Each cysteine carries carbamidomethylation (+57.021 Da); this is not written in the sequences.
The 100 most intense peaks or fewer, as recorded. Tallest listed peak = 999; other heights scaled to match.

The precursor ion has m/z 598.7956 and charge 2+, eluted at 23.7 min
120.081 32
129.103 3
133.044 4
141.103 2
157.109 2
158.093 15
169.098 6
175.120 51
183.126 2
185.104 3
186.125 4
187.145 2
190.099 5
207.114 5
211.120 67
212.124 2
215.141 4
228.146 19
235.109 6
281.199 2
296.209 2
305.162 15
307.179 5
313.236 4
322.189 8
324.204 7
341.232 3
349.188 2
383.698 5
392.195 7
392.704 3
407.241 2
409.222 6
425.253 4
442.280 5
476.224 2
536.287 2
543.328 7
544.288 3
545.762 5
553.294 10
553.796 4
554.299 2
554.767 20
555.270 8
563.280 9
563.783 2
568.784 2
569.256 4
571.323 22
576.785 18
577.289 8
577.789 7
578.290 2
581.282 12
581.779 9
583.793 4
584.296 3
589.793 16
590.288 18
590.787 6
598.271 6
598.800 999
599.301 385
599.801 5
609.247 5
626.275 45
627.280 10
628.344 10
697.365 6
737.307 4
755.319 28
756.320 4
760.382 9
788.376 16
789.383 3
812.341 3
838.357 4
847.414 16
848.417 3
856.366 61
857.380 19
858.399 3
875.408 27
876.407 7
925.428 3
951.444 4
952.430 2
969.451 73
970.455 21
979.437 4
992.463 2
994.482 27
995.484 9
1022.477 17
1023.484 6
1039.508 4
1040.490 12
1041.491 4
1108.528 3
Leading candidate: ARLTEGCSFR
Posterior probability: 99%
Mods: only the fixed ones
Molecular formula: C49H81N17O16S
Mass error: -0.1 ppm
Explained intensity: 91%
Bond coverage: 9 of 9
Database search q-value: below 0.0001
Taxon: Trichoplusia ni
Labelled peaks: Imm-F at 120.081; Imm-C(cam) at 133.044; y(1)-H2O at 157.109; y(1)-NH3 at 158.093; y(1) at 175.120; int LT-CO at 187.145; int SF-CO at 207.114; b(2)-NH3 at 211.120; b(2)-NH3+i at 212.124; int LT at 215.141; b(2) at 228.146; int SF at 235.109; y(2)-NH3 at 305.162; a(3) at 313.236; y(2) at 322.189; b(3)-NH3 at 324.204; b(3) at 341.232; y(3)-NH3 at 392.195; y(3) at 409.222; b(4)-NH3 at 425.253; b(4) at 442.280; y(8)-H2O²⁺ at 476.224; a(5) at 543.328; y(9)-NH3²⁺ at 554.767; y(9)-NH3²⁺+i at 555.270; y(9)²⁺ at 563.280; y(9)²⁺+i at 563.783; y(4) at 569.256; b(5) at 571.323; prec-H2O²⁺ at 589.793; prec-NH3²⁺ at 590.288; prec-NH3²⁺+i at 590.787; prec²⁺ at 598.800; prec²⁺+i at 599.301; prec²⁺+2i at 599.801; y(5)-NH3 at 609.247; y(5) at 626.275; y(5)+i at 627.280; b(6) at 628.344; y(6)-H2O at 737.307; y(6) at 755.319; y(6)+i at 756.320; a(7) at 760.382; b(7) at 788.376; b(7)+i at 789.383; y(7)-H2O at 838.357; a(8) at 847.414; a(8)+i at 848.417; y(7) at 856.366; b(8) at 875.408; b(8)+i at 876.407; y(8)-H2O at 951.444; y(8)-NH3 at 952.430; y(8) at 969.451; y(8)+i at 970.455; a(9) at 994.482; a(9)+i at 995.484; b(9) at 1022.477; b(9)+i at 1023.484; y(9)-NH3 at 1108.528

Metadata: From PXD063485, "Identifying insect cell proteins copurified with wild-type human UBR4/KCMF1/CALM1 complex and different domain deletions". Source species: Trichoplusia ni. Sample conditions: strain: High Five cells; material: purified recombinant human UBR4/KCMF1/CALM1 complex with copurified insect proteins; extract: HisTrap affinity and size-exclusion purification. For digestion, trypsin was used. Peptides were fragmented with HCD and the spectra were recorded on Orbitrap Exploris 480.